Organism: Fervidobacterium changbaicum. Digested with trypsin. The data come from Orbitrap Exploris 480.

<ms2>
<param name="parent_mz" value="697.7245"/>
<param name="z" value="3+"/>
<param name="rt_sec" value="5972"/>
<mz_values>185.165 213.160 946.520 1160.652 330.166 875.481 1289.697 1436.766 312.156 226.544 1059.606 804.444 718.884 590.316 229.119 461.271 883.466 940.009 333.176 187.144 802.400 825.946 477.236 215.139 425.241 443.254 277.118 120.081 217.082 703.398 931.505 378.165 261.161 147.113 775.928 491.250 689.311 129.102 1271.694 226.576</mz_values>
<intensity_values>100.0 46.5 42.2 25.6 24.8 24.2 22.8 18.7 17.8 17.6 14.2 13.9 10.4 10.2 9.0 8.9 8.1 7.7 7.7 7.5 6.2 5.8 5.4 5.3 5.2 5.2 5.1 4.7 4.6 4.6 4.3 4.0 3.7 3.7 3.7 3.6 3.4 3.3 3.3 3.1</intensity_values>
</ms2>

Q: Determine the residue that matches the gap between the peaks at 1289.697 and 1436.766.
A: Measured gap 147.069 versus residue mass 147.068: a match to phenylalanine (F).

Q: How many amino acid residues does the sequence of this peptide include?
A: Residues: 19.

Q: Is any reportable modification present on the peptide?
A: No modifications to list.

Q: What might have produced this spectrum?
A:
1) LVIDTLFETIAATLEKGEK: 99%

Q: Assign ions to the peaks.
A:
immonium F	120.08
y(1)-H2O	129.10
y(1)	147.11
a(2)	185.17
TL-CO internal	187.14
b(2)	213.16
TL internal	215.14
DT internal	217.08
ID internal	229.12
LF internal	261.16
FE internal	277.12
IDT-H2O internal	312.16
IDT internal	330.17
y(3)	333.18
FET internal	378.17
y(4)	461.27
DTLF internal	477.24
TLFE internal	491.25
y(5)	590.32
y(6)	703.40
y(13)++	718.88
y(7)	804.44
y(15)++	825.95
y(8)	875.48
y(16)++	883.47
b(8)	931.51
y(17)++	940.01
y(9)	946.52
y(10)	1059.61
y(11)	1160.65
y(12)-H2O	1271.69
y(12)	1289.70
y(13)	1436.77

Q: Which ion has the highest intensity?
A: Ion a(2) is the peak at m/z 185.165: the first 2 residues (LV), charge 1+, minus CO.

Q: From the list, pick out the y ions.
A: y1, y3, y4, y5, y6, y7, y8, y9, y10, y11, y12, y13, y15, y16 and y17.

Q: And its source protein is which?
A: HU family DNA-binding protein (CBS1_08035, A0ABX5QTF4), residues 23 to 41.